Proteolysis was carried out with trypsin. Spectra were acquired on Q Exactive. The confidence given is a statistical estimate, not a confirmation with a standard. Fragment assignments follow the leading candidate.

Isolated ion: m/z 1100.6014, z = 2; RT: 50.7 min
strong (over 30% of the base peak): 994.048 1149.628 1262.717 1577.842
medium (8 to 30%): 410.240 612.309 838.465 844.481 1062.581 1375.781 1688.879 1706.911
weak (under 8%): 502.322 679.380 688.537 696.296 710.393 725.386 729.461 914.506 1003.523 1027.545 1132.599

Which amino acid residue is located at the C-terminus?
K (lysine).

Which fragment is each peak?
502.32: y4+, 729.46: y6+ +NL, 844.48: y7+ +D, 1062.58: y9+ +AF, 1149.63: y10+ +S, 1262.72: y11+ +L, 1375.78: y12+ +L, 1577.84: y14+ +SD, 994.05: y18++, 710.39: b7+, 1132.60: y10-NH3+, 679.38: y12-H2O++, 1688.88: y15-NH3+, 410.24: int(PALQ)

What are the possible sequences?
NVPALQSDLLSAFDNLELLK
Probability correct: 99%